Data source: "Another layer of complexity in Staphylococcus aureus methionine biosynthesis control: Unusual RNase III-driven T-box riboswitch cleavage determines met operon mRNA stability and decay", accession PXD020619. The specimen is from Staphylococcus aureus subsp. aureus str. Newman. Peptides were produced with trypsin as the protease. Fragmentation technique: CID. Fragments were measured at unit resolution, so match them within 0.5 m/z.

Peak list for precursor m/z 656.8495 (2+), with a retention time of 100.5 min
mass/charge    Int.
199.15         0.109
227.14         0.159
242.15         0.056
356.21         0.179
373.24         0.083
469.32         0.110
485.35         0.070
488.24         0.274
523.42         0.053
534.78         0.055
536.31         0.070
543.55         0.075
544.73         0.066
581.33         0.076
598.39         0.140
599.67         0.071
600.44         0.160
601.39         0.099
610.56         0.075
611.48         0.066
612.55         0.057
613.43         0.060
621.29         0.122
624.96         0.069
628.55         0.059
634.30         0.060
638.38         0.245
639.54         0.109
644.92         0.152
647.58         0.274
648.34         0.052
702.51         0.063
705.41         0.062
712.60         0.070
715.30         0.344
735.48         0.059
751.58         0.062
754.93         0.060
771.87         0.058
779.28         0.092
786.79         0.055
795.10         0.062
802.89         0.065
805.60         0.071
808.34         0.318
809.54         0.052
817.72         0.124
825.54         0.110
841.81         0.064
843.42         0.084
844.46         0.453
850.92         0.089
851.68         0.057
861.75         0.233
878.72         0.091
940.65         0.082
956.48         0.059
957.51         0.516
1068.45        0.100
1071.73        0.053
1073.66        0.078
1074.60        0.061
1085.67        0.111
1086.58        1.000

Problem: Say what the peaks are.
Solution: 242.15: y2, 373.24: y3, 488.24: y4, 715.30: y6, 844.46: y7, 957.51: y8, 1086.58: y9, 600.44: y10 2+, 227.14: b2, 356.21: b3, 469.32: b4, 598.39: b5, 825.54: b7, 940.65: b8, 1068.45: y9-H2O, 199.15: a2

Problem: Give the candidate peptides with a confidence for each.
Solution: LLELENIDMSK[Label:13C(6)15N(2)]
How sure: 99%

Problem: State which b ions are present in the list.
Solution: b2, b3, b4, b5, b7 and b8.

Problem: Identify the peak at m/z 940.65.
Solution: Peak m/z 940.65 -> b8: the first 8 residues (LLELENID), charge 1+.

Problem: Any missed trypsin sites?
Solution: Count: 0.